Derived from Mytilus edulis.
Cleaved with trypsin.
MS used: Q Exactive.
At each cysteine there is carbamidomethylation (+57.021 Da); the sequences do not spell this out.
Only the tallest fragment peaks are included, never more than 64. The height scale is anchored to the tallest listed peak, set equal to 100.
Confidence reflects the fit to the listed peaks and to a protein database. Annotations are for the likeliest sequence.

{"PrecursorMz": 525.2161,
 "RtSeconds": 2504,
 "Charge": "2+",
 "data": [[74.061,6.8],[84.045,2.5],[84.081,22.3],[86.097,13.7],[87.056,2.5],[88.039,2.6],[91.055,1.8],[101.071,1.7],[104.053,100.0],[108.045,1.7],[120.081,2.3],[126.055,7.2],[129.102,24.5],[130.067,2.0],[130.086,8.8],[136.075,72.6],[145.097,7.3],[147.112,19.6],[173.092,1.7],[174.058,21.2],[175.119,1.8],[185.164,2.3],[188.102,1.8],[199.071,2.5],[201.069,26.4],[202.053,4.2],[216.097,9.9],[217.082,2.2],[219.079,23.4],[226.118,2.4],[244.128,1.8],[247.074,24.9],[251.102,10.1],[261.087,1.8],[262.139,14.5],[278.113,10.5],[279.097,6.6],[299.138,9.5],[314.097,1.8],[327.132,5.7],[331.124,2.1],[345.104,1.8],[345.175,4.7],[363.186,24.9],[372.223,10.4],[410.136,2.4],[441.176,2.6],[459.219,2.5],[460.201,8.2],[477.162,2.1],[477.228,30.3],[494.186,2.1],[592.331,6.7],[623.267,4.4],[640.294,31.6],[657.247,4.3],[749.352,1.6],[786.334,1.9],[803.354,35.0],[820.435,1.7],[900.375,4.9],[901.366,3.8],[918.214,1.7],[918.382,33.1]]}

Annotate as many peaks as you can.
imm(T)	74.06
imm(K-NH3)	84.08
imm(N)	87.06
imm(D)	88.04
imm(M)	104.05
y1-H2O+	129.10
y1-NH3+	130.09
imm(Y)	136.08
y1+	147.11
NT-CO internal	188.10
TD-H2O internal	199.07
NT internal	216.10
TD internal	217.08
a2+	219.08
y2-H2O+	244.13
b2+	247.07
DY-CO internal	251.10
y2+	262.14
YN internal	278.11
DY internal	279.10
YY-CO internal	299.14
YY internal	327.13
NTD internal	331.12
y3-H2O+	345.18
y3+	363.19
b3+	410.14
YYN internal	441.18
y4-H2O+	459.22
y4-NH3+	460.20
y4+	477.23
YNTD internal	494.19
y5-NH3+	623.27
y5+	640.29
y6-NH3+	786.33
y6+	803.35
y7-H2O+	900.38
y7+	918.38

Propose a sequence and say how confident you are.
MDYYNTDK
Probability correct: 99%

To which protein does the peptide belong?
Calcium-transporting ATPase (MEDL_15217, A0A8S3R0W7), residues 360 to 367.

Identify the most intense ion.
The annotation at m/z 104.053 is imm(M), which stands for the immonium ion of methionine.

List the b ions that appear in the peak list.
b2 and b3.